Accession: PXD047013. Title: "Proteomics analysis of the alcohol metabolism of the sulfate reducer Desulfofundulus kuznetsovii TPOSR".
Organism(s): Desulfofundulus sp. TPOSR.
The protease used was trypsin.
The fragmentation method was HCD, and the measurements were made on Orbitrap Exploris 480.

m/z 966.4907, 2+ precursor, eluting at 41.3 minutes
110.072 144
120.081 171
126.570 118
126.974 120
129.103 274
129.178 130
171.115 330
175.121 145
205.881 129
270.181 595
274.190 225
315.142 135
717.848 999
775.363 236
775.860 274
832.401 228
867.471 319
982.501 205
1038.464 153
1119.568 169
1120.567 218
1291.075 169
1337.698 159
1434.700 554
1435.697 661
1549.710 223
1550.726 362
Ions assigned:
175.121  y1
274.190  y2
867.471  y7
982.501  y8
1119.568  y9
1434.700  y12
717.848  y12²⁺
1549.710  y13
775.363  y13²⁺
171.115  b2
270.181  b3
110.072  immonium H
120.081  immonium F
775.860  y13²⁺ iso1
1120.567  y9 iso1
1435.697  y12 iso1
1550.726  y13 iso1
Candidate sequences: {"GLVIDPSMHDGFLFEVR": "50%", "GLVIDPSMHDGFIFEVR": "50%"}
The sequence fits with Ile and with Leu.